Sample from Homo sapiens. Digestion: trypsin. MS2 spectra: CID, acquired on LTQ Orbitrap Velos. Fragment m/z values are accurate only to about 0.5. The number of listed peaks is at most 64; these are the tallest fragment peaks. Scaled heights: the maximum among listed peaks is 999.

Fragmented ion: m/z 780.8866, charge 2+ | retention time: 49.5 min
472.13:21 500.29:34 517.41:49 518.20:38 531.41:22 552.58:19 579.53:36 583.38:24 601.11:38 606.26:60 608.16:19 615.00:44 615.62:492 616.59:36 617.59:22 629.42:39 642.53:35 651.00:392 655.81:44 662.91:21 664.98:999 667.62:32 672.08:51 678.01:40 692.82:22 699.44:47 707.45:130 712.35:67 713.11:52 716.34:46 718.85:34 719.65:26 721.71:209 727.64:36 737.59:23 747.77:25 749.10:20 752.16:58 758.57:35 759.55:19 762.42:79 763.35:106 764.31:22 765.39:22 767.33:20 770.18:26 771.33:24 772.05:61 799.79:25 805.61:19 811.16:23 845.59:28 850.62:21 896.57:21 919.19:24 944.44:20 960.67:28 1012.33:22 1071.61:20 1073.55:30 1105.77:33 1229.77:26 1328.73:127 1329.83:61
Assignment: AGELTEDEVERVIT
How sure: 99%
Not ruled out: -
Chemical formula: C65H109N17O27
Monoisotopic mass: 1559.7679 Da
Cleavages seen: 7 of 13
Termini: one end was not made by the enzyme
What each peak is:
b5	472.13
b6-H2O	583.38
b6	601.11
b11 2+	615.62
b12 2+	664.98
b13 2+	721.71
b9	944.44
y9-H2O	1071.61
b10	1073.55
b12	1328.73
b12 13C	1329.83